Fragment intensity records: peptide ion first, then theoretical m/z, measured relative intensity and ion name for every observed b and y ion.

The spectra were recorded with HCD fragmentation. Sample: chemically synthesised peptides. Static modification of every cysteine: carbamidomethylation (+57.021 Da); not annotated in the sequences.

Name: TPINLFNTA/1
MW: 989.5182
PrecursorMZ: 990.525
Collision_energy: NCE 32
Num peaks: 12
191.10 2 y2
199.11 16 b2
305.15 3 y3
312.19 22 b3
426.23 100 b4
452.21 3 y4
539.32 67 b5
679.34 1 y6
686.39 14 b6
800.43 8 b7
889.48 2 y8
901.48 3 b8

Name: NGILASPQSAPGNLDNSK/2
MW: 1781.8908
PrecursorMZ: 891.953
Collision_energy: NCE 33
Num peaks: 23
147.11 3 y1
172.07 31 b2
234.14 4 y2
285.16 83 b3
348.19 8 y3
398.24 12 b4
463.21 10 y4
469.28 6 b5
556.31 5 b6
576.30 5 y5
614.30 13 y12^2+
657.82 3 y13^2+
690.34 3 y6
747.36 6 y7
844.42 100 y8
915.45 15 y9
939.49 2 b10
1002.49 17 y10
1130.54 3 y11
1227.60 56 y12
1314.63 22 y13
1385.67 13 y14
1498.75 7 y15

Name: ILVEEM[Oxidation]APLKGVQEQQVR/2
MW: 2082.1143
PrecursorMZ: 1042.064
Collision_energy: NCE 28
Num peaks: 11
175.12 14 y1
227.18 14 b2
750.40 14 y13^2+
802.40 14 b7
814.92 14 y14^2+
879.45 14 y15^2+
928.98 29 y16^2+
943.50 57 y8
1071.59 14 y9
1281.73 100 y11
1352.76 29 y12

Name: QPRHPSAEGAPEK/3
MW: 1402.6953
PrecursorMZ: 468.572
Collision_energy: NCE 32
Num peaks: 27
147.11 60 y1
251.14 7 y5^2+
260.14 1 b4^2+
276.16 10 y2
308.67 1 b5^2+
352.19 5 b6^2+
373.21 100 y3
382.22 20 b3
387.70 2 b7^2+
443.22 91 y9^2+
452.23 2 b8^2+
480.74 18 b9^2+
501.27 55 y5
516.25 22 b10^2+
519.28 74 b4
589.80 3 y11^2+
629.30 10 b12^2+
630.31 31 y6
638.33 20 y12^2+
701.35 55 y7
703.36 2 b6
774.40 1 b7
788.38 62 y8
885.43 11 y9
903.44 7 b8
960.46 1 b9
1031.50 12 b10

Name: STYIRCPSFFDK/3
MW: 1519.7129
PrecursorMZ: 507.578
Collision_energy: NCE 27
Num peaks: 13
147.11 5 y1
189.09 14 b2
262.14 4 y2
370.68 2 y6^2+
409.21 4 y3
528.75 9 y8^2+
556.28 3 y4
585.29 27 y9^2+
643.31 2 y5
666.82 100 y10^2+
717.35 8 y11^2+
740.36 3 y6
900.39 1 y7